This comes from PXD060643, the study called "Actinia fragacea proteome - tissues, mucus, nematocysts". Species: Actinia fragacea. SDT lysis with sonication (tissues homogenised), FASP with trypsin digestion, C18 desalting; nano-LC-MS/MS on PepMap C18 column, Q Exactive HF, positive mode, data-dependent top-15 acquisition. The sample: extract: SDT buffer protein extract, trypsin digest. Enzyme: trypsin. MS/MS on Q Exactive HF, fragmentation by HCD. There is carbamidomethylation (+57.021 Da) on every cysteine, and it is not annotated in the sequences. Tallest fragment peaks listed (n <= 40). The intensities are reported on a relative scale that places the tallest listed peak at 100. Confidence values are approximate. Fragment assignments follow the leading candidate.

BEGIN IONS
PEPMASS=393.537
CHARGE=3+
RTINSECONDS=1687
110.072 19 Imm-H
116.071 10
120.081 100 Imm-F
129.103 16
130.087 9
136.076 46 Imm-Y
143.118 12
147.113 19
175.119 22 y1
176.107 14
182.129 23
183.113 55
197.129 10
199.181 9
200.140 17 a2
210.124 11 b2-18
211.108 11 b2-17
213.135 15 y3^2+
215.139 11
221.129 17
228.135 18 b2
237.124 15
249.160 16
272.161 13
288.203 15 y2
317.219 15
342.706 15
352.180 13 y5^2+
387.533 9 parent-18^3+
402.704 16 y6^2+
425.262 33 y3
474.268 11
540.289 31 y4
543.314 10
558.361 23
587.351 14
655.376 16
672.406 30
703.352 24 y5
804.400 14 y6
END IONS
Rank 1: QVFTYDHLR 99%
Monoisotopic mass: 1177.5880 Da | Explained intensity: 52% | Source protein: F-actin-capping protein subunit alpha (LOC116307558, A0A6P8JA57) | Measured neutral mass: 1177.589 Da | Order not fixed by the main ion series: Q1-V2